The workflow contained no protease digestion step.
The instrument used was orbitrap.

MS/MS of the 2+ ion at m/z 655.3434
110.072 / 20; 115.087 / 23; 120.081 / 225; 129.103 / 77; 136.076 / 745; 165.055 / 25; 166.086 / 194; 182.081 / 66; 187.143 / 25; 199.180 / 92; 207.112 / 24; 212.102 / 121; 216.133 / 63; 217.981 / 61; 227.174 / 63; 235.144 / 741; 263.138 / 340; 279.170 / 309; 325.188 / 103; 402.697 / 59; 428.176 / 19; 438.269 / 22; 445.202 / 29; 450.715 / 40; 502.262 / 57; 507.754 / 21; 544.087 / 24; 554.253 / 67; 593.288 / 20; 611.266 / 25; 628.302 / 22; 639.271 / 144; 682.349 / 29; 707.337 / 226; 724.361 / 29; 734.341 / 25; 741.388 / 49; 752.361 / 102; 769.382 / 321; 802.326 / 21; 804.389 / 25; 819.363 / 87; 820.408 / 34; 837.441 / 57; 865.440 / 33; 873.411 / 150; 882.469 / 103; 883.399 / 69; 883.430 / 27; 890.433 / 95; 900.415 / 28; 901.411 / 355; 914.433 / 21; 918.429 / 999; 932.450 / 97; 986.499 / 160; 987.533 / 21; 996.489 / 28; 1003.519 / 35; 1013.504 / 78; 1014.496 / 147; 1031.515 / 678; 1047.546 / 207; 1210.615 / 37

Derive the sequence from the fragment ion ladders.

Precursor m/z 655.3434 at 2+ works out to 1308.672 Da neutral mass.

y series, C-terminal residue first, counted from water plus a proton (19.018):
y1 166.086: +147.068 = F
y2 279.170: +113.084 = L/I
y(n) 1047.546: +768.376 = an open gap
y(n) 1210.615: +163.069 = Y
The whole peptide (MH+) lies 99.06 above the last y ion, matching V

b series (read from the N-terminus; start 1.007, a proton):
b2 263.138: +262.131 = tentatively V + Y, order unknown
b(n) 593.288: +330.150 = an open gap
b(n) 707.337: +114.049 = N
b(n) 804.389: +97.052 = P
b(n) 918.429: +114.040 = N
b(n) 1031.515: +113.086 = L/I
From the last b ion to the whole peptide (MH+ - H2O): 260.15 = tentatively F + L/I, order unknown

Result: VY(330.150 Da)NPNLLF, incomplete where a mass is shown. L = Leu or Ile.

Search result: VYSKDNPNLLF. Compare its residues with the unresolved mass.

Gap 330.150 -> SKD (330.154)
The peptide's calculated mass is 1308.671 Da.

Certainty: 0.99
Fragment annotation:
120.081: F immonium
136.076: Y immonium
166.086: y1
199.180: int. LL-CO
212.102: int. NP
216.133: int. SK
227.174: int. LL
235.144: a2
263.138: b2
279.170: y2
325.188: int. PNL
402.697: b7++
438.269: int. PNLL
445.202: int. SKDN
450.715: b8-H2O++
593.288: b5
707.337: b6
804.389: b7
890.433: a8
900.415: b8-H2O
901.411: b8-NH3
918.429: b8
1003.519: a9
1013.504: b9-H2O
1014.496: b9-NH3
1031.515: b9
1047.546: y9
1210.615: y10